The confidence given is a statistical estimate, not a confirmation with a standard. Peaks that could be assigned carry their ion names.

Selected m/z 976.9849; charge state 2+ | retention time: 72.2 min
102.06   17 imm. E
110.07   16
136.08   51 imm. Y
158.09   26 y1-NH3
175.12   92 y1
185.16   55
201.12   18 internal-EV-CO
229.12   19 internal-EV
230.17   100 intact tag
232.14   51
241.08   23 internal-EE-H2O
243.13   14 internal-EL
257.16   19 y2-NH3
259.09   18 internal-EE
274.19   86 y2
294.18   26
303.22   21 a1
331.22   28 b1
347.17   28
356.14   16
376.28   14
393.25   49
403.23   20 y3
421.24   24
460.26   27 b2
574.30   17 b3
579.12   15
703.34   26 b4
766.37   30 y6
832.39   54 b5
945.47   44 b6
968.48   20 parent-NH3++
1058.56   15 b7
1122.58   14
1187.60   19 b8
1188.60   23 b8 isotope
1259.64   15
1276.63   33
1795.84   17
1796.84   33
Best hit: (tmt)-TENEELLEAYEEVR, 99%
Modified residues: a TMT 6/10/11-plex tag on the N-terminus | Formula: C81[13C]4H134N19[15N]O32 | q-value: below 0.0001 | Taxon: Mus musculus | Precursor neutral mass: 1951.955 Da | Residues the ladder does not order: A9-E11

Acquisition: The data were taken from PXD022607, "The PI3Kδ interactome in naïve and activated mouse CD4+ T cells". Sample species: Mus musculus. Affinity purification of biotin-tagged PI3K p110δ from primary mouse CD4+ T cells, compared with control purifications from BirA-only mice, identifies the p110δ interactome. Purifications from unstimulated and TCR-stimulated cells were compared, and the interactome of naïve CD4+ T cells was compared with that of IL-2-expanded T cell blasts. Three independent experiments were TMT10plex-labelled and pooled. Peptides were produced with trypsin as the protease. Spectra from Q Exactive Plus, fragmentation method HCD.